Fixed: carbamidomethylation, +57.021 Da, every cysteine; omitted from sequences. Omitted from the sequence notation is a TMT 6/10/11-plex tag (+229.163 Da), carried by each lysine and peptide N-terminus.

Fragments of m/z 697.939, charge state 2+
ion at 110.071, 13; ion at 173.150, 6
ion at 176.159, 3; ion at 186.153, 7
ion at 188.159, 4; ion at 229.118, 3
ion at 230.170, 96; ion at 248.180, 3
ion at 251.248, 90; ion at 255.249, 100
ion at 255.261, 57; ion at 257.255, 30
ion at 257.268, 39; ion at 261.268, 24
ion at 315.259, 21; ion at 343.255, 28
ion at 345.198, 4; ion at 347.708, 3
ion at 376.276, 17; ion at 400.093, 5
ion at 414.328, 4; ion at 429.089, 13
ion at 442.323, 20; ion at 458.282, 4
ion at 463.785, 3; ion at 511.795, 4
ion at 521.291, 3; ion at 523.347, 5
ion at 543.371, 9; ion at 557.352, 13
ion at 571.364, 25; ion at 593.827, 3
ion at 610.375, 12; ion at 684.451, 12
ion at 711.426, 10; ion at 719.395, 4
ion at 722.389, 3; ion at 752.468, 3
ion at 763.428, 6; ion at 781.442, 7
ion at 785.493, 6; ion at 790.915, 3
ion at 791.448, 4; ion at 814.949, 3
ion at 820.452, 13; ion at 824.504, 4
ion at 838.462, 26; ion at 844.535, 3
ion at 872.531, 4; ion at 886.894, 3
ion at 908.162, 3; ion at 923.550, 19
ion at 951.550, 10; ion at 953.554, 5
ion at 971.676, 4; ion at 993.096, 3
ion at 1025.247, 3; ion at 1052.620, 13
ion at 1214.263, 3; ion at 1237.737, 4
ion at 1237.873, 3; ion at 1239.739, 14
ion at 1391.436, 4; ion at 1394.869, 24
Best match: IVELTSFK [99%]
Theoretical neutral mass: 1393.8586 Da; Matched intensity: 36%; Backbone bonds with an ion: 7 of 7; Protein match: Sulfotransferase (A0A3Q2E8V0); Position in protein: 237-244; Precursor neutral mass: 1393.863 Da
Ions assigned:
ion at 110.071, 13 <none>; ion at 173.150, 6 <none>
ion at 176.159, 3 <none>; ion at 186.153, 7 <none>
ion at 188.159, 4 <none>; ion at 229.118, 3 <none>
ion at 230.170, 96 <whole tag>; ion at 248.180, 3 <none>
ion at 251.248, 90 <none>; ion at 255.249, 100 <none>
ion at 255.261, 57 <none>; ion at 257.255, 30 <none>
ion at 257.268, 39 <none>; ion at 261.268, 24 <none>
ion at 315.259, 21 <a1>; ion at 343.255, 28 <b1>
ion at 345.198, 4 <none>; ion at 347.708, 3 <y4-NH3++>
ion at 376.276, 17 <y1>; ion at 400.093, 5 <none>
ion at 414.328, 4 <a2>; ion at 429.089, 13 <none>
ion at 442.323, 20 <b2>; ion at 458.282, 4 <none>
ion at 463.785, 3 <none>; ion at 511.795, 4 <none>
ion at 521.291, 3 <none>; ion at 523.347, 5 <y2>
ion at 543.371, 9 <a3>; ion at 557.352, 13 <none>
ion at 571.364, 25 <b3>; ion at 593.827, 3 <none>
ion at 610.375, 12 <y3>; ion at 684.451, 12 <b4>
ion at 711.426, 10 <y4>; ion at 719.395, 4 <none>
ion at 722.389, 3 <none>; ion at 752.468, 3 <none>
ion at 763.428, 6 <none>; ion at 781.442, 7 <none>
ion at 785.493, 6 <b5>; ion at 790.915, 3 <none>
ion at 791.448, 4 <none>; ion at 814.949, 3 <none>
ion at 820.452, 13 <none>; ion at 824.504, 4 <y5>
ion at 838.462, 26 <none>; ion at 844.535, 3 <a6>
ion at 872.531, 4 <b6>; ion at 886.894, 3 <none>
ion at 908.162, 3 <none>; ion at 923.550, 19 <none>
ion at 951.550, 10 <none>; ion at 953.554, 5 <y6>
ion at 971.676, 4 <none>; ion at 993.096, 3 <none>
ion at 1025.247, 3 <none>; ion at 1052.620, 13 <y7>
ion at 1214.263, 3 <none>; ion at 1237.737, 4 <none>
ion at 1237.873, 3 <none>; ion at 1239.739, 14 <none>
ion at 1391.436, 4 <none>; ion at 1394.869, 24 <precursor>

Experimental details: The biological material was derived from Cyprinodon variegatus. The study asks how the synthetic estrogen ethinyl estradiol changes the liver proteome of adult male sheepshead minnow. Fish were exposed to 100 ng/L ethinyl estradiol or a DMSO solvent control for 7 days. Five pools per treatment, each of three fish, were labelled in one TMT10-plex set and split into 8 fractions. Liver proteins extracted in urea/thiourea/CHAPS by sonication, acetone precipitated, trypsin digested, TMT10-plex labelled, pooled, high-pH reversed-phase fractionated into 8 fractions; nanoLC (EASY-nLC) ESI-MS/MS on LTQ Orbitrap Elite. Conditions of this sample: run type: fraction series; material: liver; sex: male; TMT mix: 5 ethinyl estradiol 100 ng/L pools and 5 solvent control (DMSO) pools; time: 7 days exposure. Enzymatic digestion was performed using trypsin. The mass spectrometer was LTQ Orbitrap Elite.